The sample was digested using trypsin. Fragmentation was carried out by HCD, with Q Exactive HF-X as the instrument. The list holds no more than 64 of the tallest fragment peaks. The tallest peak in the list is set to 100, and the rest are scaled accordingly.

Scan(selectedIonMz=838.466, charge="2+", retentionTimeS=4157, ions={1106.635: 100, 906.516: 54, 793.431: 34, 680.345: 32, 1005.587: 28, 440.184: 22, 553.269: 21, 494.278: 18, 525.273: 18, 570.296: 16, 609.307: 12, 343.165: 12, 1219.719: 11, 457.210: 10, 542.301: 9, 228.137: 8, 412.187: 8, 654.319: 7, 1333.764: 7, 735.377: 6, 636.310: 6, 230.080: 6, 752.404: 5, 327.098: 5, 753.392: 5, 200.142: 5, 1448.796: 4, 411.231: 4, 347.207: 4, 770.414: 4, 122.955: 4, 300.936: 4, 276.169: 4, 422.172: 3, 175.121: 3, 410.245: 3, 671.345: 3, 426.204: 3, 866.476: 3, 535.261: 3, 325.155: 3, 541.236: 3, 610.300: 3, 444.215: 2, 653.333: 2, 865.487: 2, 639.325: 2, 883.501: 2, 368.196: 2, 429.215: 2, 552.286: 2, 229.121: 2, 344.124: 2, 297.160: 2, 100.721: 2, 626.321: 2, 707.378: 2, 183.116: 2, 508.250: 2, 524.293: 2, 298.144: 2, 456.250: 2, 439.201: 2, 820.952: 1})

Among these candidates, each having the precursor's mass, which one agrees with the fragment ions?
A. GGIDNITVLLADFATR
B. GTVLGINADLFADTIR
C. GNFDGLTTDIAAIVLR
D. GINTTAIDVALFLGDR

The answer is A.

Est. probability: 0.99
Assigned peaks:
175.121: y1
276.169: y2
347.207: y3
494.278: y4
609.307: y5
680.345: y6
793.431: y7
906.516: y8
1005.587: y9
1106.635: y10
1219.719: y11
1333.764: y12
1448.796: y13
228.137: b3
343.165: b4
457.210: b5
570.296: b6
671.345: b7
770.414: b8
883.501: b9
325.155: b4-H2O
439.201: b5-H2O
440.184: b5-NH3
552.286: b6-H2O
553.269: b6-NH3
653.333: b7-H2O
654.319: b7-NH3
752.404: b8-H2O
753.392: b8-NH3
865.487: b9-H2O
866.476: b9-NH3
200.142: a3
429.215: a5
542.301: a6
229.121: int ID
230.080: int DN
444.215: int DNIT
456.250: int IDNI